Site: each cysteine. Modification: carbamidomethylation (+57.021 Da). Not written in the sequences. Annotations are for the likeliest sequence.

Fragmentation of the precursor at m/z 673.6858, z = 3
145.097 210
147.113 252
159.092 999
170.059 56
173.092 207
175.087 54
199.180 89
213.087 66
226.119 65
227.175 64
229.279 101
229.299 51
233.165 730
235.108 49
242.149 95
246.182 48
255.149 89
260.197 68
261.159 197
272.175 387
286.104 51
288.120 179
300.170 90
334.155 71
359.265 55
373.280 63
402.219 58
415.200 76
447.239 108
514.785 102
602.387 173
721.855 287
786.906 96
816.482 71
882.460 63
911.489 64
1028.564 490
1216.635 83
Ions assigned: 147.113 (y1), 159.092 (W immonium), 213.087 (PD internal), 233.165 (a2), 242.149 (IQ internal), 246.182 (y2), 261.159 (b2), 272.175 (WI-CO internal), 300.170 (WI internal), 334.155 (FW internal), 359.265 (y3), 447.239 (b3), 514.785 (y9 2+), 602.387 (y5), 721.855 (y13-NH3 2+), 786.906 (y14 2+), 816.482 (y7), 1028.564 (y9), 1216.635 (y11)
Best match: LFWIQDSTPDVDKDLVK
Confidence in the match: near certain, 99%
Competing matches: none
Mods: none; Matched intensity: 73%; Bond coverage: 9 of 16; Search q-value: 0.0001; Protein match: Proteasomal ubiquitin receptor ADRM1 homolog (rpn-13, Q09289); Location: 106-122; Species: Caenorhabditis elegans; Measured neutral mass: 2018.036 Da; Order not fixed by the main ion series: L1-F2, I4-D6, S7-T8, P9-D10, V11-D12, K13-D14

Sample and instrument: Species: Caenorhabditis elegans. Sample conditions: material: whole animals, neuronal proteins labelled by TurboID; genotype: pkc-1(nj3) loss of function; pan-neuronal TurboID; time: young adult; extract: streptavidin-enriched proteins, total peptides. Proteins were cut into peptides with trypsin. For these measurements the instrument was Q Exactive HF and fragmentation was done by HCD.